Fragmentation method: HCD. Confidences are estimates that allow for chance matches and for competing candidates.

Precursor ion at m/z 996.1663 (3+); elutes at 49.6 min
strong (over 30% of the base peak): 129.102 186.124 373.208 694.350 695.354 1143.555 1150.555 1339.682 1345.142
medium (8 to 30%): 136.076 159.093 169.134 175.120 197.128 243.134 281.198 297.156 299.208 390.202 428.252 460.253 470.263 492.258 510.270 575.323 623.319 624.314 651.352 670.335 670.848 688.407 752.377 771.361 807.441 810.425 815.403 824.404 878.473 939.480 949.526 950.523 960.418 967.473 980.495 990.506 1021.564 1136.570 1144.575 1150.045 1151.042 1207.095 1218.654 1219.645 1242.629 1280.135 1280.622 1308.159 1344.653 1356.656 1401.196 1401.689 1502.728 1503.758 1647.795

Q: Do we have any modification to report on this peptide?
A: None.

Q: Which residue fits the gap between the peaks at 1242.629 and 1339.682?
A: Gap 97.053: proline (P), residue mass 97.053.

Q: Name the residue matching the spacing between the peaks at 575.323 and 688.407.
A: Taking the difference yields 113.084, in agreement with leucine or isoleucine (L/I), residue mass 113.084.

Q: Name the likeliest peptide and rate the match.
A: GKIEFISTMEGYKYPVYGVQWHPEK, firm, 99%

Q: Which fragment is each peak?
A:
129.102  y1-H2O
136.076  imm Y
159.093  imm W
169.134  int(PV-CO)
186.124  b2
197.128  int(PV)
243.134  int(IE)
281.198  b3-H2O
299.208  b3
373.208  y3
390.202  int(IEF)
428.252  b4
492.258  y4-H2O
510.270  y4
575.323  b5
670.335  y11 2+
688.407  b6
815.403  b14-H2O 2+
824.404  y6
980.495  y8
990.506  y16 2+
1136.570  b10
1143.555  y9
1150.045  y19 2+
1150.555  y19 2+ isotope
1242.629  y10
1280.135  y21 2+
1339.682  y11
1344.653  y22 2+
1356.656  b12
1401.196  y23 2+
1401.689  y23 2+ isotope
1502.728  y12
1647.795  b14